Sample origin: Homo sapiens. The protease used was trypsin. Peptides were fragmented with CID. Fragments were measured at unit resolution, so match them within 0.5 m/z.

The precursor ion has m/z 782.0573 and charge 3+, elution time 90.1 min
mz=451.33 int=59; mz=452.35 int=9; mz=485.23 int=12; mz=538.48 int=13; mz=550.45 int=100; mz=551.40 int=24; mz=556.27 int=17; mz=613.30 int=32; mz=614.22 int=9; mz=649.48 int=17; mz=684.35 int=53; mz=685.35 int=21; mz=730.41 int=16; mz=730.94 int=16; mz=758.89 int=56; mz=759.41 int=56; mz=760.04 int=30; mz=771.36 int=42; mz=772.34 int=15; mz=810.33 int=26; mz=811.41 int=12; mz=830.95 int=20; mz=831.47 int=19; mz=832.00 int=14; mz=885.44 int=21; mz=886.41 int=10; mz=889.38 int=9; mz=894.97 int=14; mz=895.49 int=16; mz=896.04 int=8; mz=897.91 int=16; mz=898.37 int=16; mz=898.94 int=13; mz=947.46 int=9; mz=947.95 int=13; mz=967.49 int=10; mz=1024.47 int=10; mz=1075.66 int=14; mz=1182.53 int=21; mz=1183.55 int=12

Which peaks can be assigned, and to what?
y1 = 451.33; y1 M+1 = 452.35; b6 = 485.23; y7++ = 538.48; y2 = 550.45; y2 M+1 = 551.40; b7 = 556.27; b8 = 613.30; b8 M+1 = 614.22; y3 = 649.48; b9 = 684.35; b9 M+1 = 685.35; y11++ = 730.41; y12++ = 758.89; b10 = 771.36; b10 M+1 = 772.34; b11-H2O = 810.33; b11-H2O M+1 = 811.41; y14++ = 830.95; b12 = 885.44; b12 M+1 = 886.41; y16++ = 894.97; b21++ = 897.91; b22++ = 947.46; y7 = 1075.66; b15 = 1182.53; b15 M+1 = 1183.55

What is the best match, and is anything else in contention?
(ac)-GEAGAGAGASGGPEASPEAEVVK(tmtpro) (secure)

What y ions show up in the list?
y1, y2, y3, y7, y11, y12, y14 and y16.

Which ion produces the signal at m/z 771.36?
Ion: b10. m/z: 771.36. Corresponds to the first 10 residues (GEAGAGAGAS), charge 1+.